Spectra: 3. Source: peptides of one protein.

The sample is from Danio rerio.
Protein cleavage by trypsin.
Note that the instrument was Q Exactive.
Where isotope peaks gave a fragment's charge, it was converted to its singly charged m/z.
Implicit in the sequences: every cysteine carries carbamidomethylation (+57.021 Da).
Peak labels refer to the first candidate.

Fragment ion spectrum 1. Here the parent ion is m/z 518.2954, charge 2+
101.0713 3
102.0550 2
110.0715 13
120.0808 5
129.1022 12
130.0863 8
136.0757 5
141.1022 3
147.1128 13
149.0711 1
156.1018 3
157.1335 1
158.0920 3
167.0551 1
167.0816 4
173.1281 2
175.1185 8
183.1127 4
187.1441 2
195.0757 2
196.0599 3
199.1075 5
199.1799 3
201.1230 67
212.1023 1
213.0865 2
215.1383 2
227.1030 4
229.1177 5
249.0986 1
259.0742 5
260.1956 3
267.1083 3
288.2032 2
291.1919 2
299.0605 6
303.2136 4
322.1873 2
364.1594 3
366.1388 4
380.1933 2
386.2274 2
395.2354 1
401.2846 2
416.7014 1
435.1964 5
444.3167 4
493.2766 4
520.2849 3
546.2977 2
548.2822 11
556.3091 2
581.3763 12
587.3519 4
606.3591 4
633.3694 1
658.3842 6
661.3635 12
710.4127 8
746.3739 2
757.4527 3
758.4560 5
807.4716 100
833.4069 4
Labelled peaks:
* 147.1128 = y1
* 260.1956 = y2
* 444.3167 = y4
* 581.3763 = y5
* 291.1919 = y5++
* 710.4127 = y6
* 807.4716 = y7
* 229.1177 = b2
* 129.1022 = y1-H2O
* 130.0863 = y1-NH3
* 395.2354 = y7-H2O++
* 201.1230 = a2
* 199.1075 = PE-CO internal
* 227.1030 = PE internal
* 249.0986 = EH-H2O internal
* 267.1083 = EH internal
* 322.1873 = HAL internal
* 364.1594 = PEH internal
* 435.1964 = PEHA internal
* 548.2822 = PEHAL internal
* 661.3635 = PEHALL internal
* 102.0550 = immonium E
* 110.0715 = immonium H
Likeliest peptide: DIPEHALLK - 99%

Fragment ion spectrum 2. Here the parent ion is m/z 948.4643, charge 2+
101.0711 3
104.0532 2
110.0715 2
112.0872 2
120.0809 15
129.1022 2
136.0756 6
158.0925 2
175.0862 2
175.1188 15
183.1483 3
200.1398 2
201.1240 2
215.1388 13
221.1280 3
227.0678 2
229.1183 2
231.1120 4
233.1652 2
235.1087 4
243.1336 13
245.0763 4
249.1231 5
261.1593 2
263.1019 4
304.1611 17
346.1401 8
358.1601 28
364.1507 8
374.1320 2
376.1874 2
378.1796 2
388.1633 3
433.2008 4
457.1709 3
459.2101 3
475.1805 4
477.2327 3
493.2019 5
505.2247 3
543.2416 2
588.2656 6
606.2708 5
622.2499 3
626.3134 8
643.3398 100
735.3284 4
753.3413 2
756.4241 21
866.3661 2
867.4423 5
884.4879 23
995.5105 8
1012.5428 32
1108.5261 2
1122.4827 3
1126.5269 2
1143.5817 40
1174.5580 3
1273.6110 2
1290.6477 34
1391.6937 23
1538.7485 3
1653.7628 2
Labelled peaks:
* 175.1188 = y1
* 304.1611 = y2
* 433.2008 = y3
* 643.3398 = y5
* 756.4241 = y6
* 884.4879 = y7
* 1012.5428 = y8
* 1143.5817 = y9
* 1290.6477 = y10
* 1391.6937 = y11
* 1538.7485 = y12
* 243.1336 = b2
* 358.1601 = b3
* 505.2247 = b4
* 606.2708 = b5
* 753.3413 = b6
* 158.0925 = y1-NH3
* 626.3134 = y5-NH3
* 995.5105 = y8-NH3
* 1273.6110 = y10-NH3
* 588.2656 = b5-H2O
* 735.3284 = b6-H2O
* 866.3661 = b7-H2O
* 1122.4827 = b9-H2O
* 215.1388 = a2
* 477.2327 = a4
* 221.1280 = FT-CO internal
* 227.0678 = ED-H2O internal
* 231.1120 = FT-H2O internal
* 235.1087 = DF-CO internal
* 245.0763 = ED internal
* 249.1231 = FT internal
* 263.1019 = DF internal
* 346.1401 = DFT-H2O internal
* 364.1507 = DFT internal
* 388.1633 = MQQ internal
* 101.0711 = immonium Q
* 104.0532 = immonium M
* 112.0872 = immonium R-NH3
* 120.0809 = immonium F
Likeliest peptide: LEDFTFMQQIPLEER - 99%

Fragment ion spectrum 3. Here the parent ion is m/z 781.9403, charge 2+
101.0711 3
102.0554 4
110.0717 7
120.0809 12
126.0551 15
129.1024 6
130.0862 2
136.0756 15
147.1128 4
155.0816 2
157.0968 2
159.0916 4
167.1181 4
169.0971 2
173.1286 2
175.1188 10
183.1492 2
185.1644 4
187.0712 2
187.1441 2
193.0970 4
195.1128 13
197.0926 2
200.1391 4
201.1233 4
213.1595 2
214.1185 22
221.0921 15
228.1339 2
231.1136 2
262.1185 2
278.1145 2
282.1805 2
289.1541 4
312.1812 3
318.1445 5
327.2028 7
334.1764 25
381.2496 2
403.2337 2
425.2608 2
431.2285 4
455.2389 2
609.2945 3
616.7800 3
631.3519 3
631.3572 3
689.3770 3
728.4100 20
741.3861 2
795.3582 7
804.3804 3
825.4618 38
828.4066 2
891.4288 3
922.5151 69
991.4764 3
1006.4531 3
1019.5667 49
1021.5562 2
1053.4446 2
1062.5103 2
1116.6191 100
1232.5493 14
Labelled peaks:
* 175.1188 = y1
* 631.3572 = y5
* 728.4100 = y6
* 825.4618 = y7
* 922.5151 = y8
* 1019.5667 = y9
* 1116.6191 = y10
* 221.0921 = b2
* 334.1764 = b3
* 193.0970 = a2
* 167.1181 = PP-CO internal
* 195.1128 = PP internal
* 136.0756 = immonium Y
Likeliest peptide: GYILPPPPPPPVYR - 99%

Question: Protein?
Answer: Heterogeneous nuclear ribonucleoprotein U (hnrnpub, Q5RHQ7).

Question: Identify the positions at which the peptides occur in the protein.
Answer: LEDFTFMQQIPLEER (387-401), DIPEHALLK (544-552), GYILPPPPPPPVYR (666-679).

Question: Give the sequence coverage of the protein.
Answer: The sequence coverage is 38 of 796 residues, equal to 5%.